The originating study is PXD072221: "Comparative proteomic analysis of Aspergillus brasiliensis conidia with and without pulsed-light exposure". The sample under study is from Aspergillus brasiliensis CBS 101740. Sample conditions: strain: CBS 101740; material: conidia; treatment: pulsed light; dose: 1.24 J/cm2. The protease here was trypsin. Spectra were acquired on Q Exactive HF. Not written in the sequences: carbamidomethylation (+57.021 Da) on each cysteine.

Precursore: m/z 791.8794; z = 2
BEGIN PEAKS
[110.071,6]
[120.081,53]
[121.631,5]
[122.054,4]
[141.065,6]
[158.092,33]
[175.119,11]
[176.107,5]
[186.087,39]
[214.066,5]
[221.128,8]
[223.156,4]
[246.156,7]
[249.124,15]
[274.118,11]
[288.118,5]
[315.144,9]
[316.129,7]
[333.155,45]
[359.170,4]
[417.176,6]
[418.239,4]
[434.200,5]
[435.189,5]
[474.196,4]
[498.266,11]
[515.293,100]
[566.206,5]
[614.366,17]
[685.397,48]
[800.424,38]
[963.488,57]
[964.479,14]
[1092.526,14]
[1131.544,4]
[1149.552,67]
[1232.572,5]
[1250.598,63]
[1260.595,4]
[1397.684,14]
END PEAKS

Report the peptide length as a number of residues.
Length: 15 residues.

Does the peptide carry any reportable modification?
Nope.

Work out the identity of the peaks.
120.08 [Imm-F], 158.09 [a2], 175.12 [y1], 186.09 [b2], 221.13 [int FT-CO], 246.16 [y2], 249.12 [int FT], 288.12 [int TGE], 315.14 [b3-H2O], 316.13 [b3-NH3], 333.16 [b3], 417.18 [b4-NH3], 418.24 [y4], 434.20 [b4], 435.19 [int FTGE], 474.20 [b5-NH3], 498.27 [y5-NH3], 515.29 [y5], 614.37 [y6], 685.40 [y7], 800.42 [y8], 963.49 [y9], 1092.53 [y10], 1131.54 [y11-H2O], 1149.55 [y11], 1250.60 [y12]

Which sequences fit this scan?
NAFTGEYDAVPATAR
Conf.: secure

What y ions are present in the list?
y1, y2, y4, y5, y6, y7, y8, y9, y10, y11 and y12.

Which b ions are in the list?
b2, b3 and b4.

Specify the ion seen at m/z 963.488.
m/z 963.488 is identified as y9, representing the last 9 residues (YDAVPATAR), charge 1+.

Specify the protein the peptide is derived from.
Aconitate hydratase, mitochondrial (ASPBRDRAFT_40905, A0A1L9UNG2), residues 615 to 629.